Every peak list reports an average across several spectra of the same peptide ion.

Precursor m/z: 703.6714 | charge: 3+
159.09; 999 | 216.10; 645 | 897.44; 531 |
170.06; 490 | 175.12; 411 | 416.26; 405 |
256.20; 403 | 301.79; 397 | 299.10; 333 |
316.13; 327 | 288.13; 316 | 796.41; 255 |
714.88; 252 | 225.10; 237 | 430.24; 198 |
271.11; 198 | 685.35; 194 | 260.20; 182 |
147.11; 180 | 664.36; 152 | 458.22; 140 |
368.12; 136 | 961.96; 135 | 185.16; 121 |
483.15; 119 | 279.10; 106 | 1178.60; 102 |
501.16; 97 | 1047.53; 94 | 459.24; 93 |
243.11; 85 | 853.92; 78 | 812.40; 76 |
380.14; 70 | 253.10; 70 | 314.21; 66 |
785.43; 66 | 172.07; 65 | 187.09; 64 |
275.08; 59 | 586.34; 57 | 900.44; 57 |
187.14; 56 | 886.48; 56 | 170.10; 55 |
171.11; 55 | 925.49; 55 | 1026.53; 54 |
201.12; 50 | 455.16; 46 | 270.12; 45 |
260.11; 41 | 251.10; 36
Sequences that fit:
- WESDYTGNLTINERPSAR, 99%
Elemental formula: C90H137N27O32; Calculated monoisotopic mass: 2107.9923 Da; Matched intensity: 45%; From protein: Curli production assembly/transport component CsgE (csgE, P0AE95); Location: 51-68; Organism: Escherichia coli
Fragment ions: 175.12 y1 +R, 430.24 y4 +PSA, 586.34 y5 +R, 664.36 y12^2, 714.88 y13^2 +T, 796.41 y14^2 +Y, 853.92 y15^2 +D, 897.44 y16^2 +S, 961.96 y17^2 +E, 316.13 b2 +WE, 812.40 y7-NH3, 925.49 y8-NH3, 1026.53 y9-NH3, 288.13 a2, 172.07 int. GN, 251.10 int. DY-CO, 279.10 int. DY, 380.14 int. DYT, 458.22 int. TINE, 159.09 imm. W

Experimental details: The sample is from Escherichia coli. Fragmentation mode: HCD.